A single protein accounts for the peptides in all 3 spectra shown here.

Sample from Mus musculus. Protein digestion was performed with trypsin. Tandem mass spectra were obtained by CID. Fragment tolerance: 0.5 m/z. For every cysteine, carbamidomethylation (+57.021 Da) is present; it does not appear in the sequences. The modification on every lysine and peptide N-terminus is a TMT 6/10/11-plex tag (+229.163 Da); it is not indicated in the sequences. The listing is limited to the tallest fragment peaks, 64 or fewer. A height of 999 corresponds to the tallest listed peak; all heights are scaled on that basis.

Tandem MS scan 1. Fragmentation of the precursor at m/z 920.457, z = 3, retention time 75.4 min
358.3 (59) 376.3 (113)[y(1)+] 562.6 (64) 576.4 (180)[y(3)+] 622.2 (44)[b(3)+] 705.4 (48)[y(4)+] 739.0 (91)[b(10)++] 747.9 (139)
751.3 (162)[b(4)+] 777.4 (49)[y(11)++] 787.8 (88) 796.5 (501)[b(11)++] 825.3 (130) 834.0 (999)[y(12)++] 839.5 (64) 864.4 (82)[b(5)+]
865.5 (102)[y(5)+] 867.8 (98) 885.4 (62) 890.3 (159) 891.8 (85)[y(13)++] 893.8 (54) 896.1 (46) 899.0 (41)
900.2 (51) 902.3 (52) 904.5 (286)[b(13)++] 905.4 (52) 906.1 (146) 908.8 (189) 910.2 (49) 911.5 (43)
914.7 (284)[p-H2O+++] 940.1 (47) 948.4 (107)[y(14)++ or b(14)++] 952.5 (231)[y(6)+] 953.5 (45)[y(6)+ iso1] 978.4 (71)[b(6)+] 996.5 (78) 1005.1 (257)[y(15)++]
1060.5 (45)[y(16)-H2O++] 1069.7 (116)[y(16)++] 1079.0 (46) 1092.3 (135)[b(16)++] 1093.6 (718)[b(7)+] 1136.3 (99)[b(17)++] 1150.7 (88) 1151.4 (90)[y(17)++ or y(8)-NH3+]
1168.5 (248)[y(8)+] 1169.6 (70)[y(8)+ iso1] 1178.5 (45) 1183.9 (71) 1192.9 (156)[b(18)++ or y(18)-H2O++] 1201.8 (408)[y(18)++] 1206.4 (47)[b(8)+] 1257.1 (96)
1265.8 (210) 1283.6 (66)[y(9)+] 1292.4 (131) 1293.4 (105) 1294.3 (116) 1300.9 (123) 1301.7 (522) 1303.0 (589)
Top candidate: QTYELNDLNRDSESCESLK, 99%

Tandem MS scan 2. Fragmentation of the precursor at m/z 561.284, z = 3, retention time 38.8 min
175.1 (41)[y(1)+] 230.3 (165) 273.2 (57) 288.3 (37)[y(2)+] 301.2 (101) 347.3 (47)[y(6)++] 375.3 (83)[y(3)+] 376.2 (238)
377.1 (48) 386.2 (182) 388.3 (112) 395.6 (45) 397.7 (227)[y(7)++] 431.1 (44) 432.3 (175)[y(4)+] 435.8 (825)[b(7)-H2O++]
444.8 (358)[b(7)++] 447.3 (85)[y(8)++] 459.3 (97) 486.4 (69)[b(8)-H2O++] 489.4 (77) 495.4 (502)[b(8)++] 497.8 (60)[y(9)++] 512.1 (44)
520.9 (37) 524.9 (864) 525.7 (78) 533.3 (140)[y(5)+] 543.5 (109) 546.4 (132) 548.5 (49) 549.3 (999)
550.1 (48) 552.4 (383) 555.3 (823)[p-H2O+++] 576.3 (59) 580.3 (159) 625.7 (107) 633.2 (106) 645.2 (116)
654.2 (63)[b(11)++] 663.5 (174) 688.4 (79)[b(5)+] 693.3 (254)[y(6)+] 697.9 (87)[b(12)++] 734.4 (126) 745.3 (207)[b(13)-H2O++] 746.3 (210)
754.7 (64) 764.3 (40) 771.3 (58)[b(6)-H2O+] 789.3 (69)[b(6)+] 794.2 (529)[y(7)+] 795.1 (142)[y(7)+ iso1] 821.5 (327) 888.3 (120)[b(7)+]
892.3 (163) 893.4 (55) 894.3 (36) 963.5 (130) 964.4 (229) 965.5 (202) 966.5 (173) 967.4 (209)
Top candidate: NAEGSTVTCTGSIR, 99%

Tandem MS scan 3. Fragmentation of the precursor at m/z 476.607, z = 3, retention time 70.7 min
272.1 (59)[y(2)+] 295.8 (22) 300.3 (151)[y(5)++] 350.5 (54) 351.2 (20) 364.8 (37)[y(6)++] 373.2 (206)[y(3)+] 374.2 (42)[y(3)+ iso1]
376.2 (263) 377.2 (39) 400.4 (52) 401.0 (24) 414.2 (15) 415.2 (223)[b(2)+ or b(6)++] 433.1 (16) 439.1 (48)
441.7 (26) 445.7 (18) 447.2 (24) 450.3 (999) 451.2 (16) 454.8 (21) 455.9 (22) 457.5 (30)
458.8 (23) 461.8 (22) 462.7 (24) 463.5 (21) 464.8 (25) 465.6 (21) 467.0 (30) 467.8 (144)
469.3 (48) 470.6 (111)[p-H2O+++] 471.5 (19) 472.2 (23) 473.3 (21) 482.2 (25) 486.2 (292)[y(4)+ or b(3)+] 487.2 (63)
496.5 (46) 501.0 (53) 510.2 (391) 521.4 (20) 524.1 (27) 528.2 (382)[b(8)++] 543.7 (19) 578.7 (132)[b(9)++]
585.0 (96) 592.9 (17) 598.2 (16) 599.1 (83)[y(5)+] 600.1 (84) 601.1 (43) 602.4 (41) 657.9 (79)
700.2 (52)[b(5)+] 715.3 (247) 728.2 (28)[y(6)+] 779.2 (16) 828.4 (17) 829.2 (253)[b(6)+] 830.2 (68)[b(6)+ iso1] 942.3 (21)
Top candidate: ANADVEIITPR, 99%

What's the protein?
Phospholipid phosphatase-related protein type 4 (Plppr4, Q7TME0).

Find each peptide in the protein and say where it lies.
ANADVEIITPR (393-403), NAEGSTVTCTGSIR (597-610), QTYELNDLNRDSESCESLK (662-680).

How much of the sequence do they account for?
They account for 44 of the protein's 766 residues (6%).